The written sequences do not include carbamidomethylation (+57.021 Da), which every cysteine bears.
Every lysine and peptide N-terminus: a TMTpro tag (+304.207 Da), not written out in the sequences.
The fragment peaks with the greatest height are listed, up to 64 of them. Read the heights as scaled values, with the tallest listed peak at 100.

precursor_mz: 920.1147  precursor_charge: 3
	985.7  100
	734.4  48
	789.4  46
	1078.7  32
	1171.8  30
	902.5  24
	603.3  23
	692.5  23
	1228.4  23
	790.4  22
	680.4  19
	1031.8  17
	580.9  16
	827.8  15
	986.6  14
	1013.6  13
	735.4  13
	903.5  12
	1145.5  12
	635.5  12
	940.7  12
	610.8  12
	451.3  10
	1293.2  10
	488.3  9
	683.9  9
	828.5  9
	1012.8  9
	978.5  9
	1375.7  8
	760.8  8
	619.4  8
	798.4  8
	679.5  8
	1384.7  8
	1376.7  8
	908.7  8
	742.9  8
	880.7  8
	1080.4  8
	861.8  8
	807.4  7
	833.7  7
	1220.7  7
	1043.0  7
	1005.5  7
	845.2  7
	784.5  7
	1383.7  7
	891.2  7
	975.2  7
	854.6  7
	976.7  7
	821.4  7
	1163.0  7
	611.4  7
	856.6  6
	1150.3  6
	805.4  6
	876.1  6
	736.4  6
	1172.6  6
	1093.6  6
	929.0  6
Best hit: SNLDPFNQYTEDQIWDALER [99%]
Modifications: only the fixed ones
Chemical formula: C116[13C]7H181N29[15N]2O41
Precursor mass error: +0.6 ppm
Bond coverage: 13 of 19
Matched peaks:
ion	m/z
y4	488.3
y5 +D	603.3
y6 +W	789.4
y7 +I	902.5
y9 +DQ	1145.5
y11 +TE	1375.7
y16^2	1012.8
b3 +SNL	619.4
b4 +D	734.4
b6 +PF	978.5
b8 +NQ	1220.7
b9 +Y	1383.7
b9^2	692.5
b10^2 +T	742.9
b11^2 +E	807.4
b13^2 +DQ	929.0
b14^2 +I	985.7
b15^2 +W	1078.7
b17^2 +DA	1171.8
b18^2 +L	1228.4
y11-H2O^2	679.5
b11-H2O^2	798.4
b4 M+1	735.4
y6 M+1	790.4
y7 M+1	903.5
y11 M+1	1376.7

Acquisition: The sample was obtained from Homo sapiens. Conditions of this sample: material: retina (macular punch inferior to fovea); mixed in multiplex: post-mortem interval 12 h and 18 h, 7 donors; fraction: high pH fraction 22% acetonitrile. Digestion enzyme: trypsin. Instrument: Orbitrap Eclipse; fragmentation: CID. Fragment m/z values are accurate only to about 0.5.